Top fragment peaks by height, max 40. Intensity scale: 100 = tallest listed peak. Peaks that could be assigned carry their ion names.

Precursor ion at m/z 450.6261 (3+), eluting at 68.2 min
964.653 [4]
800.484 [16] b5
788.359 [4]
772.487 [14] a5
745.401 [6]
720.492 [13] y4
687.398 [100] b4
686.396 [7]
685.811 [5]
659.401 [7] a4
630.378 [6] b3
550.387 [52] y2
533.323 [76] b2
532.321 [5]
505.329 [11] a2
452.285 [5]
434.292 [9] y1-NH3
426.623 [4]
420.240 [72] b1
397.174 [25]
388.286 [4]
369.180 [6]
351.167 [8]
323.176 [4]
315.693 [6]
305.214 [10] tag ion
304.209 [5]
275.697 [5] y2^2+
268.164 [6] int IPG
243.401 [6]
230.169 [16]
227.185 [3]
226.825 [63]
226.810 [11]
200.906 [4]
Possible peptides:
1. (tmtpro)-DIPGLVK(tmtpro) (prob. 95%)
Molecular formula: C50[13C]14H110N10[15N]4O16 | Intensity explained: 67% | Bonds covered: 5 of 6 | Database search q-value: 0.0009 | Source protein: GTPase Obg (obg, Q6MGS5) | Position in protein: 211-217 | Organism: Bdellovibrio bacteriovorus | Neutral mass: 1348.856 Da | Residues whose order the peaks leave open: V6-K7

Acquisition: enzyme=trypsin. For these measurements the instrument was Orbitrap Fusion Lumos.